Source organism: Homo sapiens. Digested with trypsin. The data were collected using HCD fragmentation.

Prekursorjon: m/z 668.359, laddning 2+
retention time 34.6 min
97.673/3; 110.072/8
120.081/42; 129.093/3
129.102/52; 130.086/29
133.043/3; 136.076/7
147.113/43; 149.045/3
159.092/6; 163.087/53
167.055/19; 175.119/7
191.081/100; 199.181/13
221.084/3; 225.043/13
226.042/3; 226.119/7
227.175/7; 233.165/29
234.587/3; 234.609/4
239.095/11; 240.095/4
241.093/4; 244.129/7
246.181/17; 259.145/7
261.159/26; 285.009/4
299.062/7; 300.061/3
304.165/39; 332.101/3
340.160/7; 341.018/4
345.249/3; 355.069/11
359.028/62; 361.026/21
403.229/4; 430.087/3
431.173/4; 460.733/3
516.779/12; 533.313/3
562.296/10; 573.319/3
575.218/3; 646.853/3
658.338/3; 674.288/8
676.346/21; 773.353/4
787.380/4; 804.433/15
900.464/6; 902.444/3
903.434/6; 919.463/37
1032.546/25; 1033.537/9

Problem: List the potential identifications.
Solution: (carb)-FLIDKNGC(cam)VVK, secure

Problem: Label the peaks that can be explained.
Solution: imm. F at 120.081, y1-H2O at 129.102, y1-NH3 at 130.086, imm. C(cam) at 133.043, y1 at 147.113, a1 at 163.087, b1 at 191.081, internal LI-CO at 199.181, internal LI at 227.175, internal DK at 244.129, y2 at 246.181, b2 at 304.165, internal NGC(cam) at 332.101, y3 at 345.249, internal NGC(cam)V at 431.173, y9^2 at 516.779, y5 at 562.296, y10^2 at 573.319, y6 at 676.346, y7 at 804.433, y8-NH3 at 902.444, y8 at 919.463, y9 at 1032.546

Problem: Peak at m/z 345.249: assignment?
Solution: Ion: y3. m/z: 345.249. Corresponds to the last 3 residues (VVK), charge 1+.

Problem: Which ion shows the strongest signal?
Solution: The signal at m/z 191.081 corresponds to b1, namely the first residue (F), charge 1+.

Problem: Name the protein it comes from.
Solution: Phospholipid hydroperoxide glutathione peroxidase GPX4 (GPX4, P36969), residues 168 to 178.

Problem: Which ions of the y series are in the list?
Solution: y1, y2, y3, y5, y6, y7, y8, y9 and y10.